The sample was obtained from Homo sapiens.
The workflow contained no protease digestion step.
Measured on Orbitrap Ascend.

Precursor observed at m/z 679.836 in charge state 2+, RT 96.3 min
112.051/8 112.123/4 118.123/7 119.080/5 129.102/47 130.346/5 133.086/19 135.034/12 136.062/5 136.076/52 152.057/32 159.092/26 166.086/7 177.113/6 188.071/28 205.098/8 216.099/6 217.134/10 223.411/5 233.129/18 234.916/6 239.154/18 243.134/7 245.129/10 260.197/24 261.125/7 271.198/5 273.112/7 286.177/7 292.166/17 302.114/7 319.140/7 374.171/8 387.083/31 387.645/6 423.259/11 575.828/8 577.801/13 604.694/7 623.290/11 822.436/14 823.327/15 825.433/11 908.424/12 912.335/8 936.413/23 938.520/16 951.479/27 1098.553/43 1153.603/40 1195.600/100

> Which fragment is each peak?
  260.197 y2
  423.259 y3
  822.436 y7
  951.479 y8
  1098.553 y9
  1195.600 y10
  261.125 b2
  823.327 b7
  936.413 b8
  233.129 a2
  374.171 internal PFE
  136.076 imm(Y)

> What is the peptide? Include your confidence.
YPFEGDNIYKL 99%